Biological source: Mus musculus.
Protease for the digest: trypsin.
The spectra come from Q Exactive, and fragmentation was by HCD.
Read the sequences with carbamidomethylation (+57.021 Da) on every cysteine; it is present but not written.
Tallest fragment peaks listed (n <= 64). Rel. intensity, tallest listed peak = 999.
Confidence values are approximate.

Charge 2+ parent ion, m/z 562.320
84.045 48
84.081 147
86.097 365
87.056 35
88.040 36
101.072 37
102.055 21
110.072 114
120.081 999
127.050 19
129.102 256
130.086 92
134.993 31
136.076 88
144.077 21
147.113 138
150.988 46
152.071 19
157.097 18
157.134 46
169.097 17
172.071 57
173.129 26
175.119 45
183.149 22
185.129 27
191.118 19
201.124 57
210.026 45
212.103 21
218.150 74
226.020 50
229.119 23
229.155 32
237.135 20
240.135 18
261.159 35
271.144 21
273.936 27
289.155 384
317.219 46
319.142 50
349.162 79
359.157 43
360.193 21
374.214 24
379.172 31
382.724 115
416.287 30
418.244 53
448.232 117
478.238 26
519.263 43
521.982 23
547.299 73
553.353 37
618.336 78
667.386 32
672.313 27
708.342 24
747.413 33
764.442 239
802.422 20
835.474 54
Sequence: (+27.99)-IFAPNHVVAK, probability 85%
Molecular formula: C53H82N14O13 | Explained intensity: 77% | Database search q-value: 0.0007 | Taxon: Mus musculus | Observed mass: 1122.625 Da
Labelled peaks:
imm. F 120.081
b2 289.155
imm. L/I 86.097
y1-H2O 129.102
y7 764.442
imm. K-NH3 84.081
y1 147.113
PNHV internal 448.232
y7^2+ 382.724
imm. H 110.072
y1-NH3 130.086
PNH internal 349.162
PNHVVA internal 618.336
y2 218.150
PNHVV internal 547.299
y2-NH3 201.124
y8 835.474
y8^2+ 418.244
y3 317.219
a2 261.159
imm. N 87.056
y7-NH3 747.413
y6 667.386
y4 416.287
b6 708.342
y7-NH3^2+ 374.214
b3 360.193
b2-H2O 271.144
PN internal 212.103
HV internal 237.135
AP internal 169.097